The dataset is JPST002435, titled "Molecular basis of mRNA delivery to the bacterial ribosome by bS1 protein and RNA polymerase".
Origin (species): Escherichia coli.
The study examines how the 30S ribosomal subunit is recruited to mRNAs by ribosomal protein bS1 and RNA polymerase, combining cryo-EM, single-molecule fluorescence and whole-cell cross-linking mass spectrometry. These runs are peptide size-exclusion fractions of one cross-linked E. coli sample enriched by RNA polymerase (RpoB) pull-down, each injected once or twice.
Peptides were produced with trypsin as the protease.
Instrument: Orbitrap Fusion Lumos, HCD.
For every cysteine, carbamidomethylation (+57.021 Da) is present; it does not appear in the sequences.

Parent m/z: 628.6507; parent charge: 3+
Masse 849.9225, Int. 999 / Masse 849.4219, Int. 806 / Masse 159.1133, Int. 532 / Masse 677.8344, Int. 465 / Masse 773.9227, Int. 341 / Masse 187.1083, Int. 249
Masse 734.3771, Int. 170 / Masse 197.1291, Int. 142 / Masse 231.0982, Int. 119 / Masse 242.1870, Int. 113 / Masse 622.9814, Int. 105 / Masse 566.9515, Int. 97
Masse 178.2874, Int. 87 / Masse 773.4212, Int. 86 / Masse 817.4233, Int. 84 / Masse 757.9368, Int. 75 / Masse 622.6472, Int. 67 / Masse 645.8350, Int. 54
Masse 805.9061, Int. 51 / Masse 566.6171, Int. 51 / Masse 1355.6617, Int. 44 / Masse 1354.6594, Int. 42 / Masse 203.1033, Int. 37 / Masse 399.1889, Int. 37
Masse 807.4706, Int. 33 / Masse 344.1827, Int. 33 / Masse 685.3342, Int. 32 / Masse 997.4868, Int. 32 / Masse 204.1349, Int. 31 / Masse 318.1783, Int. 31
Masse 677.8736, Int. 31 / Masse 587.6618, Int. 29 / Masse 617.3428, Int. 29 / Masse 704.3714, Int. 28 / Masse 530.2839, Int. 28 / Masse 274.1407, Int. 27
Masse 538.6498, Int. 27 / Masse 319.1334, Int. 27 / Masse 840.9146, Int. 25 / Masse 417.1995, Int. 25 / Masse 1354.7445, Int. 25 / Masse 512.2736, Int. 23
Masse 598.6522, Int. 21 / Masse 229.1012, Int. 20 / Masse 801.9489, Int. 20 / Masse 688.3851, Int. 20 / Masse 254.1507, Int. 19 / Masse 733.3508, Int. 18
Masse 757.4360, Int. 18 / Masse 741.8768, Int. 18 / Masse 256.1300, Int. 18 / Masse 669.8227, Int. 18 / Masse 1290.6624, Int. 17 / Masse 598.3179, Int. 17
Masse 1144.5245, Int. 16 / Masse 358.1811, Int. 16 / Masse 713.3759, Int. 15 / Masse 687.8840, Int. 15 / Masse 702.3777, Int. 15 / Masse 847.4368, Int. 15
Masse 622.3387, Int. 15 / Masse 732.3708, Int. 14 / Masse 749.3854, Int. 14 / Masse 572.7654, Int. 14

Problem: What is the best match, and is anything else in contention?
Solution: SVSE[Methyl]LPIM[Oxidation]HQDWLNGK 0.90

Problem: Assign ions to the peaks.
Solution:
mz,ion
204.1349,y2
318.1783,y3
617.3428,y5
732.3708,y6
997.4868,y8
1144.5245,y9
572.7654,y9++
1354.6594,y11
677.8344,y11++
734.3771,y12++
805.9061,y13++
849.4219,y14++
566.6171,y14+++
187.1083,b2
274.1407,b3
417.1995,b4
530.2839,b5
840.9146,b14++
1290.6624,y11-CH4SO
645.8350,y11-CH4SO++
702.3777,y12-CH4SO++
817.4233,y14-CH4SO++
256.1300,b3-H2O
399.1889,b4-H2O
512.2736,b5-H2O
159.1133,a2
622.6472,precursor-H2O+++
622.9814,precursor-NH3+++
203.1033,SE[Methyl]-CO internal
231.0982,SE[Methyl] internal
344.1827,SE[Methyl]L internal
358.1811,PIM[Oxidation] internal
566.9515,y14+++ isotope
849.9225,y14++ isotope
1355.6617,y11 isotope